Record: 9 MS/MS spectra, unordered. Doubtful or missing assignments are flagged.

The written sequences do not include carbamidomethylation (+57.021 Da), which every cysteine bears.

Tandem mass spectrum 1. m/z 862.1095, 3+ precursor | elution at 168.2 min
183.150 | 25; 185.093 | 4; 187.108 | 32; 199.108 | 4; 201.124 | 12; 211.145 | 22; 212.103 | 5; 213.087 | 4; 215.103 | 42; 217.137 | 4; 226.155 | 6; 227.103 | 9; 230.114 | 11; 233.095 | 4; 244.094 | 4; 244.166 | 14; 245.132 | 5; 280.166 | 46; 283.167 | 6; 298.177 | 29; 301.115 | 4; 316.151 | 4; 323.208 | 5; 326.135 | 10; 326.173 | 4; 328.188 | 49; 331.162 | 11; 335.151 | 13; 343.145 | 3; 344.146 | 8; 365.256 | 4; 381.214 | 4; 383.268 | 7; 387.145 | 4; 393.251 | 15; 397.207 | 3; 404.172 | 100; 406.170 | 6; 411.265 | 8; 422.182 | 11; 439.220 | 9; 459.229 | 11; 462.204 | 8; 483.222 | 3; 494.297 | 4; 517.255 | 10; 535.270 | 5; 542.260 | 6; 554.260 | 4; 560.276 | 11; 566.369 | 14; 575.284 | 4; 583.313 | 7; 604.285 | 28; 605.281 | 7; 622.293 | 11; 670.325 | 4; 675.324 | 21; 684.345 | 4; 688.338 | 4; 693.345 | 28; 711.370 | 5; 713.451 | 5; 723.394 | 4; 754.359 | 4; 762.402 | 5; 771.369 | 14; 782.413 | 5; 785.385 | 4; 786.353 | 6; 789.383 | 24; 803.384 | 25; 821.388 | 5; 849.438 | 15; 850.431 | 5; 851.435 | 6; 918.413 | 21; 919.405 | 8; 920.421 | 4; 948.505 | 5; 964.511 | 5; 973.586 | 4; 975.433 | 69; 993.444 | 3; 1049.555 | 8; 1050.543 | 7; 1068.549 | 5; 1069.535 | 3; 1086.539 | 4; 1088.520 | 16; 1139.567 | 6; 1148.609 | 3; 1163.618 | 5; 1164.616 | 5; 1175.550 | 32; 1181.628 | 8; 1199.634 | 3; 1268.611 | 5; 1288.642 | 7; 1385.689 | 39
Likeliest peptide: not identified

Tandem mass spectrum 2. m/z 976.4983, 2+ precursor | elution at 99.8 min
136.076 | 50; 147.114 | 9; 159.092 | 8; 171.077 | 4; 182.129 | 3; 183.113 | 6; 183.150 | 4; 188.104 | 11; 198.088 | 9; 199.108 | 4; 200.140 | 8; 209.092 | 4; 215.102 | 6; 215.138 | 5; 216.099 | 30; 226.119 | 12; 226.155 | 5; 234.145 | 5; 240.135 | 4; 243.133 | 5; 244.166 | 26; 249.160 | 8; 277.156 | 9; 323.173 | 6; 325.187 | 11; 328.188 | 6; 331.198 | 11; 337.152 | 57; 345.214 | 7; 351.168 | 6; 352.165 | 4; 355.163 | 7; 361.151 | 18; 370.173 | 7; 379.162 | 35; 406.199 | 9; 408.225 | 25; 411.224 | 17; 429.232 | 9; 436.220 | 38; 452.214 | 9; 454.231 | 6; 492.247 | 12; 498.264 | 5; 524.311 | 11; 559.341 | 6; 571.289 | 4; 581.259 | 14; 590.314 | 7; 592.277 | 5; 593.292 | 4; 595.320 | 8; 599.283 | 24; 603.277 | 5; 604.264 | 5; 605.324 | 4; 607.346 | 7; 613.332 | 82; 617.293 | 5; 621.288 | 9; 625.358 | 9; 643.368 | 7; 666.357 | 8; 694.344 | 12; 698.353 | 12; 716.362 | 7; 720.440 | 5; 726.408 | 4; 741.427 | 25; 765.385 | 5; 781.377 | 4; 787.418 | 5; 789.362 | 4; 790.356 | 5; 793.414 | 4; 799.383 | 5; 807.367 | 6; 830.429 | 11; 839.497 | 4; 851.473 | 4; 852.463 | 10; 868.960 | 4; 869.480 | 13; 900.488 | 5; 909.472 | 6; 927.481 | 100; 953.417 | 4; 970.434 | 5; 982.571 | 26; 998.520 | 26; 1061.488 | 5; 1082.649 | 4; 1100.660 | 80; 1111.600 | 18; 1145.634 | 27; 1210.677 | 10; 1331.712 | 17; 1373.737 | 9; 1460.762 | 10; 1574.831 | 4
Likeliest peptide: NTYLEWYLQKPGQSPK
ID confidence: 99%
Identified fragments: Y immonium = 136.076, y1 = 147.114, W immonium = 159.092, a2 = 188.104, b2-H2O = 198.088, LE-CO internal = 215.138, b2 = 216.099, y2-H2O = 226.155, LE internal = 243.133, y2 = 244.166, YL-CO internal = 249.160, YL internal = 277.156, y3 = 331.198, a3 = 351.168, b3-H2O = 361.151, PGQS internal = 370.173, b3 = 379.162, YLE internal = 406.199, b4 = 492.247, y5-H2O = 498.264, YLEW internal = 592.277, a5 = 593.292, y6-H2O = 595.320, b5-H2O = 603.277, b5-NH3 = 604.264, y6 = 613.332, b5 = 621.288, y11++ = 666.357, y7 = 741.427, y13++ = 787.418, b6-H2O = 789.362, b6 = 807.367, y8-H2O = 851.473, y8-NH3 = 852.463, y14++ = 868.960, y8 = 869.480, b7 = 970.434, y9 = 982.571, y10 = 1145.634, y11 = 1331.712, y12 = 1460.762

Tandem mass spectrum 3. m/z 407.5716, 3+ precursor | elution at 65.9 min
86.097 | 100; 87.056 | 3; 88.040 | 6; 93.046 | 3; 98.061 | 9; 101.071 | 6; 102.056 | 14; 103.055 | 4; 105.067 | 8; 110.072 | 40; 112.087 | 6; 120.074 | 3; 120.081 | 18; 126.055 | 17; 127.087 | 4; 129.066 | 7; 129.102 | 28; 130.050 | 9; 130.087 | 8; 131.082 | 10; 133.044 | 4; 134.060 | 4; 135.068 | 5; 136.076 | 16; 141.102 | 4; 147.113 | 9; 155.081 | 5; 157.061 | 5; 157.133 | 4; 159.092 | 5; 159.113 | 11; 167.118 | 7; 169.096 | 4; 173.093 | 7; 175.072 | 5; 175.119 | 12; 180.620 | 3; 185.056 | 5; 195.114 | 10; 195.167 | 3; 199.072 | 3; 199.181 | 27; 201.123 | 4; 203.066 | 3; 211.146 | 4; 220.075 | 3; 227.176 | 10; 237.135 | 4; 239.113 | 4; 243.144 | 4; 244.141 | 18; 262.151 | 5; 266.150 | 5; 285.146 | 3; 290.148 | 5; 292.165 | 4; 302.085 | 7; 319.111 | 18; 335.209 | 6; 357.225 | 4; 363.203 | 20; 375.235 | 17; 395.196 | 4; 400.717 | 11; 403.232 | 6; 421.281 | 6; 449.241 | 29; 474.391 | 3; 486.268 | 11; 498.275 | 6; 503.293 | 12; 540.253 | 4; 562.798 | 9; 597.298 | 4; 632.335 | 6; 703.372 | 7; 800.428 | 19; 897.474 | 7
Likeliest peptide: ILPPPAEQLSR
ID confidence: 99%
Identified fragments: L/I immonium = 86.097, Q immonium = 101.071, E immonium = 102.056, R-NH3 immonium = 112.087, PA-CO internal = 141.102, PP-CO internal = 167.118, PA internal = 169.096, y1 = 175.119, PP internal = 195.114, a2 = 199.181, LS internal = 201.123, LP internal = 211.146, b2 = 227.176, y4-H2O++ = 243.144, y2-H2O = 244.141, y2 = 262.151, PPA internal = 266.150, PPP internal = 292.165, y3-H2O = 357.225, PPPA internal = 363.203, y3 = 375.235, PPAE internal = 395.196, y7++ = 400.717, b4 = 421.281, y8++ = 449.241, y4-NH3 = 486.268, y4 = 503.293, y5 = 632.335, y6 = 703.372, y7 = 800.428, y8 = 897.474

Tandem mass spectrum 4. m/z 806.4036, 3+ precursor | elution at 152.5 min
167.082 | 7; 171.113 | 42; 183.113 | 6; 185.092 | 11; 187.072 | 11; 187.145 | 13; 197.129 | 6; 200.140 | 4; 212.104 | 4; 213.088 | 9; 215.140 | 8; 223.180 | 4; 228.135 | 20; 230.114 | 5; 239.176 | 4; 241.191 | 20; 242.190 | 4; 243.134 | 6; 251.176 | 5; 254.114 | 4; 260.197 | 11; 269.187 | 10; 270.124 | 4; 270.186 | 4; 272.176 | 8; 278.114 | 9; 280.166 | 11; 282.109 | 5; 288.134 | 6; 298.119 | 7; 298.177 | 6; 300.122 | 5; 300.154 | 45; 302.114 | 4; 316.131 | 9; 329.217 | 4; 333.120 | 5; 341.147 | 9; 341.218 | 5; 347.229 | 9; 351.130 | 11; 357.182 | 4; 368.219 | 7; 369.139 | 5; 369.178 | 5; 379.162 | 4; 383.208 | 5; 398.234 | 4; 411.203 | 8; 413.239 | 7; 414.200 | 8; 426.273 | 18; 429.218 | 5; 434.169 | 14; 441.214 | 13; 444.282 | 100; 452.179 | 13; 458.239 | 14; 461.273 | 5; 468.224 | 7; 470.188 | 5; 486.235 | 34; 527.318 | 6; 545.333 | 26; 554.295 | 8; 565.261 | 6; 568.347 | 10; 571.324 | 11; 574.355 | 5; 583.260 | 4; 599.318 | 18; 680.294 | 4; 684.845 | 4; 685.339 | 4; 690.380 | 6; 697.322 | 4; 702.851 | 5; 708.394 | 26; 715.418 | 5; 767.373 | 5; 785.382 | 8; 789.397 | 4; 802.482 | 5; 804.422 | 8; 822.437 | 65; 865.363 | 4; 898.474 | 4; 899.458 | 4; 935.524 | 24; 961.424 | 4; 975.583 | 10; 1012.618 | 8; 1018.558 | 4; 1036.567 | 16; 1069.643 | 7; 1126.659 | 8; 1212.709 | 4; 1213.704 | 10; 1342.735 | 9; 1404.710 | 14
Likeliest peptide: [Delta:H(2)C(2)]-GQEWIGEINPGSSTINYTPSLK
ID confidence: 90%
Identified fragments: b2 = 212.104, y2 = 260.197, PSL-H2O internal = 280.166, PSL internal = 298.177, IGE internal = 300.154, y3-H2O = 329.217, b3 = 341.147, y3 = 347.229, NYT internal = 379.162, IGEI internal = 413.239, GEIN internal = 414.200, y4-H2O = 426.273, y4 = 444.282, EWIG internal = 486.235, y5-H2O = 527.318, y5 = 545.333, y6-H2O = 690.380, y6 = 708.394, y7-H2O = 804.422, y7 = 822.437, y8 = 935.524, y9-H2O = 1018.558, y9 = 1036.567

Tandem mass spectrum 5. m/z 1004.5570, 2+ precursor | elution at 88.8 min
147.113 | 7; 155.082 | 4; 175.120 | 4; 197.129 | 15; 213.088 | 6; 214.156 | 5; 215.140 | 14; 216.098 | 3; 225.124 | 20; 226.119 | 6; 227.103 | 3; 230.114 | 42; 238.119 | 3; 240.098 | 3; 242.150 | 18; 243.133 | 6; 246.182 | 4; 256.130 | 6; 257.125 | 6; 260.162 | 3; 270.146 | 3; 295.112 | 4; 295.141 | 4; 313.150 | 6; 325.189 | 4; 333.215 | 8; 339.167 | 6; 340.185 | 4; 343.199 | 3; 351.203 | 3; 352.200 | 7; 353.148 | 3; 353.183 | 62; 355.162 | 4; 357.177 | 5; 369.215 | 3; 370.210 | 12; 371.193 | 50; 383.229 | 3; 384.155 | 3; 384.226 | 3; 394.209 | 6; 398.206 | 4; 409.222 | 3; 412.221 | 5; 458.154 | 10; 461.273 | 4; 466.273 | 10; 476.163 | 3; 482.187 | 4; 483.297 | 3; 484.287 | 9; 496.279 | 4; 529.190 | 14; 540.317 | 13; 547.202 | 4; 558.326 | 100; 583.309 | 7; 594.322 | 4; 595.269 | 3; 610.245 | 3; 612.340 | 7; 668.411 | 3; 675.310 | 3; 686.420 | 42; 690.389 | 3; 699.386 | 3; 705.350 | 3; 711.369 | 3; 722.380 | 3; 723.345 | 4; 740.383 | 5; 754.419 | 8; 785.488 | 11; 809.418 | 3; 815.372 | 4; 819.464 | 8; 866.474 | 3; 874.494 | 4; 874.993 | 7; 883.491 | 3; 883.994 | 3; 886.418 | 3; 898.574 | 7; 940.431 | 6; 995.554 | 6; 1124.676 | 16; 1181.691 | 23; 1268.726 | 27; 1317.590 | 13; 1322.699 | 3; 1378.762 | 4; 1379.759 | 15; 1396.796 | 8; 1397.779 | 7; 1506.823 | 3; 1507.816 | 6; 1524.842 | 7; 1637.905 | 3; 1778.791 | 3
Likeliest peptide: E[Methyl]VQLQQSGPELVKPGASVK
ID confidence: 90%
Identified fragments: y1 = 147.113, GP internal = 155.082, QL-CO internal = 214.156, a2 = 215.140, QS internal = 216.098, b2-H2O = 225.124, PGA internal = 226.119, PE internal = 227.103, QL internal = 242.150, b2 = 243.133, y2 = 246.182, QQ internal = 257.125, PGAS internal = 313.150, y3 = 333.215, PEL internal = 340.185, a3 = 343.199, b3-H2O = 353.183, QLQ internal = 370.210, b3 = 371.193, PGASV internal = 412.221, y5 = 461.273, b4-H2O = 466.273, y6-H2O = 540.317, y6 = 558.326, b5-H2O = 594.322, b5 = 612.340, y7-H2O = 668.411, y7 = 686.420, y14-NH3++ = 690.389, b6-H2O = 722.380, y15-NH3++ = 754.419, y8 = 785.488, b7-H2O = 809.418, y16++ = 819.464, y17-H2O++ = 874.494, y17-NH3++ = 874.993, y17++ = 883.491, y17++ isotope = 883.994, y9 = 898.574, precursor-H2O++ = 995.554, y11 = 1124.676, y12 = 1181.691, y13 = 1268.726, b12 = 1322.699, y14-H2O = 1378.762, y14-NH3 = 1379.759, y14 = 1396.796, y15-H2O = 1506.823, y15-NH3 = 1507.816, y15 = 1524.842

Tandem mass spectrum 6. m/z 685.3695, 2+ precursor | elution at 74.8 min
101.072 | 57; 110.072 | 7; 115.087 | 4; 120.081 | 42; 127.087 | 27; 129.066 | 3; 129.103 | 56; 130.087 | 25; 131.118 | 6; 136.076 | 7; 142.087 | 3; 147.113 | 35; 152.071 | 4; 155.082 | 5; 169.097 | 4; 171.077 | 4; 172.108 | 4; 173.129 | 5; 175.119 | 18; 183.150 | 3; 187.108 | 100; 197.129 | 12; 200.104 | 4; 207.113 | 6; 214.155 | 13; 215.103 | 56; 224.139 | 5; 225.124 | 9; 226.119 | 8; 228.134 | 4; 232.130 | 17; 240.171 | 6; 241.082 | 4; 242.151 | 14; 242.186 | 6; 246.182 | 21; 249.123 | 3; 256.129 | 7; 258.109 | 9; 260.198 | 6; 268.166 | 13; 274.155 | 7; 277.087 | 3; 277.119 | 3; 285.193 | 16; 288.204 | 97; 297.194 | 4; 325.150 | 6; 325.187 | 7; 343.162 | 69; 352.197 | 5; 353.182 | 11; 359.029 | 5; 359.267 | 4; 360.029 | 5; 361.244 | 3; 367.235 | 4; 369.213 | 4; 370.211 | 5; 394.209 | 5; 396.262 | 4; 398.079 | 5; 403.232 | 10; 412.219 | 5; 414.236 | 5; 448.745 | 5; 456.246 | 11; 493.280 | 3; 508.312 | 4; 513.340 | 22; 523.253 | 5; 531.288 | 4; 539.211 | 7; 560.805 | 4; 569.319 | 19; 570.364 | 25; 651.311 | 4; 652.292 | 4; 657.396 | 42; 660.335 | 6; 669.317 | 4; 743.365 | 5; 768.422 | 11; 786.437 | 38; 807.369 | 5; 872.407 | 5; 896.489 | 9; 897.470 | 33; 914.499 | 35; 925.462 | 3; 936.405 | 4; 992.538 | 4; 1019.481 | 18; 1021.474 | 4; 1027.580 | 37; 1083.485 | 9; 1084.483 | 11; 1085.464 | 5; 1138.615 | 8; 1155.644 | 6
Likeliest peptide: DVQLQESGPGLVK
ID confidence: 99%
Identified fragments: Q immonium = 101.072, GP-CO internal = 127.087, y1-H2O = 129.103, y1-NH3 = 130.087, y1 = 147.113, GP internal = 155.082, a2 = 187.108, QL-CO internal = 214.155, b2 = 215.103, VQ internal = 228.134, QL internal = 242.151, y2 = 246.182, QE internal = 258.109, PGL internal = 268.166, b3-H2O = 325.150, GPGL internal = 325.187, b3 = 343.162, y3 = 359.267, PGLV internal = 367.235, QLQ internal = 370.211, y9-H2O++ = 448.745, b4 = 456.246, y5 = 513.340, y11-H2O++ = 569.319, y6 = 570.364, y7 = 657.396, y8-H2O = 768.422, y8 = 786.437, y9-H2O = 896.489, y9-NH3 = 897.470, y9 = 914.499, y10 = 1027.580, y11-NH3 = 1138.615, y11 = 1155.644

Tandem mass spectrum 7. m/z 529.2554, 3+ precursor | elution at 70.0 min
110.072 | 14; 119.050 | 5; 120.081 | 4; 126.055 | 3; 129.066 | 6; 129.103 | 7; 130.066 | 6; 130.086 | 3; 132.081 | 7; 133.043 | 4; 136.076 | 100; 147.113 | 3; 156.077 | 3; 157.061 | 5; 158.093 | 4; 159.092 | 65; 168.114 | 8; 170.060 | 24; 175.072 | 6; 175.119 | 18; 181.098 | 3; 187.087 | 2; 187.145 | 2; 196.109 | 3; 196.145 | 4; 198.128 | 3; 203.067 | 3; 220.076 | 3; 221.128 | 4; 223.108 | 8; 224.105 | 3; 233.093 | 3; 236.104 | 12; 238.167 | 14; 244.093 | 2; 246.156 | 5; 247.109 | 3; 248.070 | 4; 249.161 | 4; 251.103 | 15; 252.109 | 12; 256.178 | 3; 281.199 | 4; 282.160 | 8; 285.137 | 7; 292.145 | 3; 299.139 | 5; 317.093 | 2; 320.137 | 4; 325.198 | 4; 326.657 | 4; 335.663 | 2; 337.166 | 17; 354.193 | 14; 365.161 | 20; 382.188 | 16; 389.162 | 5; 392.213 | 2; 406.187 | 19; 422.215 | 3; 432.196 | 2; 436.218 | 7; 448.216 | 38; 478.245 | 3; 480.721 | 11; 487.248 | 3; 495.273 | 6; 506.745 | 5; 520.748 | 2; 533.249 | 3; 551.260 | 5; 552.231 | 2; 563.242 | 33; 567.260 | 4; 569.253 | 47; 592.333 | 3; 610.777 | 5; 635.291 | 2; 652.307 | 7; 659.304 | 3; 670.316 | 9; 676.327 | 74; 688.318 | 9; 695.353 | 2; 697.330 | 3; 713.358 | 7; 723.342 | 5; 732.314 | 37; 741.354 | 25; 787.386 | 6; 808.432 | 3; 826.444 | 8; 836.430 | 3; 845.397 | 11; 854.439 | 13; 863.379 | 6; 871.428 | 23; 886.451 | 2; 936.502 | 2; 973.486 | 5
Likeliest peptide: VRS[Dehydrated]EDTALYYCAR
ID confidence: 45%
Close rivals: VRSED[Dehydrated]TALYYCAR (prob. 25%); VRSE[Dehydrated]DTALYYCAR (prob. 10%)
The site of the modification is ambiguous.
Identified fragments (first sequence): C(cam) immonium = 133.043, Y immonium = 136.076, y1-NH3 = 158.093, y1 = 175.119, b2-H2O = 238.167, y2 = 246.156, b2 = 256.178, b5++ = 285.137, b3 = 325.198, b6-H2O++ = 326.657, b6++ = 335.663, y3-NH3 = 389.162, y3 = 406.187, b5-H2O = 551.260, y4 = 569.253, b6-H2O = 652.307, b6 = 670.316, a7 = 713.358, b7-H2O = 723.342, y5 = 732.314, b7 = 741.354, a8 = 826.444, b8-H2O = 836.430, y6 = 845.397, b8 = 854.439

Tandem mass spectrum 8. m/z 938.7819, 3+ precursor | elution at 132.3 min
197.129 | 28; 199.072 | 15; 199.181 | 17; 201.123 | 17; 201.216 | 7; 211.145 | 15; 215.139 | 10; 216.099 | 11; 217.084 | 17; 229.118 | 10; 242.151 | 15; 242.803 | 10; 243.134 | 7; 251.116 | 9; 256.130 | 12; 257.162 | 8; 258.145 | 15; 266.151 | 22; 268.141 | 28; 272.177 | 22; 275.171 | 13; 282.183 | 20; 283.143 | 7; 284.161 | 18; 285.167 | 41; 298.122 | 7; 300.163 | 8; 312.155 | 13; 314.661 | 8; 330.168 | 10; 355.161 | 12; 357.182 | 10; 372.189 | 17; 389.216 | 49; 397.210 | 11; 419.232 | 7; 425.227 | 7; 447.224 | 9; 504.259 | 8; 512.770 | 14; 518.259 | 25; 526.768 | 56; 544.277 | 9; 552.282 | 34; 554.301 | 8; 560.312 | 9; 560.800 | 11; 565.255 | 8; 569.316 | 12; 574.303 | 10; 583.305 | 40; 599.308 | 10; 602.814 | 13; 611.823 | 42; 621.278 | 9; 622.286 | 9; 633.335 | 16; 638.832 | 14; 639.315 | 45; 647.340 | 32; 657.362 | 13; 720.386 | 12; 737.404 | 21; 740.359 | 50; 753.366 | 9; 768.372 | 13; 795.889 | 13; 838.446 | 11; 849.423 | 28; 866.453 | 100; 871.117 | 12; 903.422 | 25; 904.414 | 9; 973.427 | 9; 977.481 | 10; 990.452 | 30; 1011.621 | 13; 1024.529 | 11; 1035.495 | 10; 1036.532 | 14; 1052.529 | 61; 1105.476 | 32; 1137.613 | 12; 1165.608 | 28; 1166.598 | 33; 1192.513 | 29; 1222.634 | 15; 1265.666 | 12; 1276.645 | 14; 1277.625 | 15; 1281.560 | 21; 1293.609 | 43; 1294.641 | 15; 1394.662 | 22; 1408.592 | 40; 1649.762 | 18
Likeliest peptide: QRPGQGLEWIGMIHPDSGSTNYNEK
ID confidence: 55%
Identified fragments: y2-H2O = 258.145, b2-NH3 = 268.141, b2 = 285.167, y3-H2O = 372.189, b9-NH3++ = 518.259, b9++ = 526.768, b10-H2O++ = 574.303, b10++ = 583.305, b11-H2O++ = 602.814, b11++ = 611.823, b7-NH3 = 720.386, b7 = 737.404, b8-NH3 = 849.423, b8 = 866.453, a9 = 1024.529, b9-NH3 = 1035.495, b9 = 1052.529, a10 = 1137.613, b10 = 1165.608, b11 = 1222.634

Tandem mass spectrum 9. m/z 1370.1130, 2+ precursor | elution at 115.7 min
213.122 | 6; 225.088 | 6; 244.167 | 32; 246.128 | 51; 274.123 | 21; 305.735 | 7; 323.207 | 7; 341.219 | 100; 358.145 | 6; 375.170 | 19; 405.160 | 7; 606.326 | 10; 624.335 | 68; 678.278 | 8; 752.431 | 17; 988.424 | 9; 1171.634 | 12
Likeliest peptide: CITSTDIDDDMNWYQQKPGEPPK as its M+1 isotope
ID confidence: 90%
Identified fragments: y2 = 244.167, a2 = 246.128, b2 = 274.123, y3-H2O = 323.207, y3 = 341.219, b3 = 375.170, TSTD internal = 405.160, y6-H2O = 606.326, y6 = 624.335, b6 = 678.278, y7 = 752.431

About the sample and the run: Digestion: trypsin. Instrument and fragmentation method: Q Exactive HF, HCD.